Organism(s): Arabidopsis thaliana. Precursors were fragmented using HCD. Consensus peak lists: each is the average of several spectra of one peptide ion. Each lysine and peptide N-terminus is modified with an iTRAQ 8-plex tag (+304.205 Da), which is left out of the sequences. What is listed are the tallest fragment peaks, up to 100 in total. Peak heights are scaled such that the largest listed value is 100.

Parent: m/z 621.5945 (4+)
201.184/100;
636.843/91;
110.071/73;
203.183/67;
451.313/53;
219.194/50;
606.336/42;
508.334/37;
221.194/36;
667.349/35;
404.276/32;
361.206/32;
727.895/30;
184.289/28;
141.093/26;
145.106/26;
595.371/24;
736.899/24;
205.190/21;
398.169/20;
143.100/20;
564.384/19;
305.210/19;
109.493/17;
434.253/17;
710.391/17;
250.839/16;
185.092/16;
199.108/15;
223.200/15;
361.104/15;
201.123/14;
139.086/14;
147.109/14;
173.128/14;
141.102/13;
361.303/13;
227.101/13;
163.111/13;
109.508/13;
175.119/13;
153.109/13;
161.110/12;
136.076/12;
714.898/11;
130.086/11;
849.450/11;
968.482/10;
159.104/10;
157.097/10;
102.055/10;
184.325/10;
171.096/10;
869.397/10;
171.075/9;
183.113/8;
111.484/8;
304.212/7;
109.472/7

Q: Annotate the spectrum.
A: 451.313 -> y1, 508.334 -> y2, 595.371 -> y3, 710.391 -> y4, 727.895 -> y11++, 404.276 -> b1, 606.336 -> b3, 636.843 -> b9++, 736.899 -> b11++, 398.169 -> internal PGQD, 305.210 -> cleaved tag

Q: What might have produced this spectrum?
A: VSDIRPGQDVTVTTDSGK
Posterior probability: 99%

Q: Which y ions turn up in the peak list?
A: y1, y2, y3, y4 and y11.